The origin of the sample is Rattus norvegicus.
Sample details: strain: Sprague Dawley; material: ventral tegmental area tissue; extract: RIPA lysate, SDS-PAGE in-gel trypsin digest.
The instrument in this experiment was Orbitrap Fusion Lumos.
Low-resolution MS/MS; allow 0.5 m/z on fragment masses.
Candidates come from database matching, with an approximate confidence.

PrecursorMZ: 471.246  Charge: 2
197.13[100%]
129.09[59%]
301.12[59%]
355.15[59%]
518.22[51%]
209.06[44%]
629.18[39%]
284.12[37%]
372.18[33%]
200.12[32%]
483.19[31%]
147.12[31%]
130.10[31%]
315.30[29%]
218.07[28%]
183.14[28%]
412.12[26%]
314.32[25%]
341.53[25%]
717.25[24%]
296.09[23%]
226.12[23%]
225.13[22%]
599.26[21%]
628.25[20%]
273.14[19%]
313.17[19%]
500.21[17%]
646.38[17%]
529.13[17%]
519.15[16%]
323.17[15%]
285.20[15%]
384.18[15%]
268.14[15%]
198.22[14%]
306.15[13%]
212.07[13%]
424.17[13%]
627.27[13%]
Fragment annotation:
147.12 → y_1 +K
218.07 → y_2 +A
355.15 → y_3 +H
518.22 → y_4 +Y
646.38 → y_5 +Q
717.25 → y_6 +A
225.13 → b_2 +[Ammonia-loss]-QL
296.09 → b_3 +A
424.17 → b_4 +Q
129.09 → y_1-H2O
200.12 → y_2-H2O
500.21 → y_4-H2O
197.13 → a_2
268.14 → a_3
519.15 → y_4 isotope
Top hit: [Ammonia-loss]-QLAQYHAK
Posterior probability: 0.99
PTMs: ammonia loss on the N-terminus
Chemical formula: C43H64N12O12
Matched intensity: 45%
From protein: 26S proteasome non-ATPase regulatory subunit 2 (Psmd2, Q4FZT9)
Position in protein: 747-754
Organism: Rattus norvegicus
Order taken from the database: Q1-L2